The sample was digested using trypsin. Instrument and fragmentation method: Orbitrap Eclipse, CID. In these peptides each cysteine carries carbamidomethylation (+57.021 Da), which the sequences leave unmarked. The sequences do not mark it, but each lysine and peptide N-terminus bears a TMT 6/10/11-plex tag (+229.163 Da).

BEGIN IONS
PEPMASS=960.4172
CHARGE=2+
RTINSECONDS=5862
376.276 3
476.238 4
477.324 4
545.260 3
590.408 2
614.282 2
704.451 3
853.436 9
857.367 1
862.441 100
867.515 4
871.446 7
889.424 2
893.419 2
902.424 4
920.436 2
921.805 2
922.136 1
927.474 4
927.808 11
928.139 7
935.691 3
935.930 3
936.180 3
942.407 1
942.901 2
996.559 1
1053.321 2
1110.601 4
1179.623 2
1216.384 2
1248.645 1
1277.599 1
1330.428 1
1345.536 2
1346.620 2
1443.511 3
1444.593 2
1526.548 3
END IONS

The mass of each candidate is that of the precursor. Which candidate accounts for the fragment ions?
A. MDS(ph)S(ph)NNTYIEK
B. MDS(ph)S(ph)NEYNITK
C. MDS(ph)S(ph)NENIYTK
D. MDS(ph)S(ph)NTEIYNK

Option: B; peptide: MDS(ph)S(ph)NEYNITK. Series b and y, matched ions: 6 for A, 14 for B, 10 for C and 6 for D.

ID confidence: almost certain, 99%
Identified fragments: {"376.276": "y1+", "476.238": "b2+", "477.324": "y2+", "545.260": "b3-H3PO4+", "590.408": "y3+", "704.451": "y4+", "867.515": "y5+", "996.559": "y6+", "1053.321": "b6+", "1110.601": "y7+", "1179.623": "y8-H3PO4+", "1216.384": "b7+", "1277.599": "y8+", "1330.428": "b8+", "1345.536": "b9-H3PO4+", "1346.620": "y9-H3PO4+", "1443.511": "b9+", "1444.593": "y9+", "1526.548": "b10-H2O+"}